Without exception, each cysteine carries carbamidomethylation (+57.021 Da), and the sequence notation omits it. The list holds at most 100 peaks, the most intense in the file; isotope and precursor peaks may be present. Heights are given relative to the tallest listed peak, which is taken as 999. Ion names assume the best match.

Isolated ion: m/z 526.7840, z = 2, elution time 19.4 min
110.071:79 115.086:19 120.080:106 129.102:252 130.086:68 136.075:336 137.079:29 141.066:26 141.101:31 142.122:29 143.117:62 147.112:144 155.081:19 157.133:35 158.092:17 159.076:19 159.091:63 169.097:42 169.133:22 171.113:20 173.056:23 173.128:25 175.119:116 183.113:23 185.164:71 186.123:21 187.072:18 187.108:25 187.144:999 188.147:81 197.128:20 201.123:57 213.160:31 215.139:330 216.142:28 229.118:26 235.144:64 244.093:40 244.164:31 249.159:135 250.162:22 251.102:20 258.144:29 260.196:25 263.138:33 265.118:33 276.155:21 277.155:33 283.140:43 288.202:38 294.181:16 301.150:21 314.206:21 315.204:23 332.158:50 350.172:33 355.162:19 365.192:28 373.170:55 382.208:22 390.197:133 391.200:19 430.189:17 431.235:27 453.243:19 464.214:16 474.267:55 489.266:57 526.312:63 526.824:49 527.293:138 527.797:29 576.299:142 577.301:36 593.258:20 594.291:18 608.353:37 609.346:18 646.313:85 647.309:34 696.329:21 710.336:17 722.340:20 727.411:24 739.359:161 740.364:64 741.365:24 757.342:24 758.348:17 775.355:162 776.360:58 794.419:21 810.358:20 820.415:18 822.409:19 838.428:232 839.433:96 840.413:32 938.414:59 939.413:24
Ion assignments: y1 = 147.112 | y2 = 276.155 | y3 = 390.197 | y4 = 489.266 | y5 = 576.299 | y6 = 739.359 | y7 = 838.428 | b2 = 215.139 | b3 = 314.206 | y1-H2O = 129.102 | y1-NH3 = 130.086 | y2-H2O = 258.144 | y3-NH3 = 373.170 | y6-NH3 = 722.340 | y7-H2O = 820.415 | b2-H2O = 197.128 | a2 = 187.144 | int SV-H2O = 169.097 | int IV-CO = 185.164 | int SV = 187.108 | int IV = 213.160 | int VY-CO = 235.144 | int NE = 244.093 | int YS = 251.102 | int VY = 263.138 | int SVN-H2O = 283.140 | int SVN = 301.150 | int VYS-H2O = 332.158 | int VYS = 350.172 | int SVNE = 430.189 | int YSVN = 464.214 | imm Y = 136.075 | imm Y 13C = 137.079 | a2 13C = 188.147 | b2 13C = 216.142 | y3 13C = 391.200 | y5 13C = 577.301 | y6 13C = 740.364 | y6 13C2 = 741.365 | y7 13C = 839.433
Possible peptides:
1. TIVYSVNEK, secure, 99%
Calculated monoisotopic mass: 1051.5550 Da | Error: -1.5 ppm | Intensity explained: 62% | Backbone bonds with an ion: 7 of 8 | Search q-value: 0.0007 | Precursor neutral mass: 1051.553 Da | Residues the ladder does not order: T1-I2

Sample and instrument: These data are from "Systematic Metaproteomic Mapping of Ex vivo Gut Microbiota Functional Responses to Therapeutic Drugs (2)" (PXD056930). Protein digestion was performed with trypsin. Fragmentation was carried out by HCD, with Orbitrap Exploris 480 as the instrument.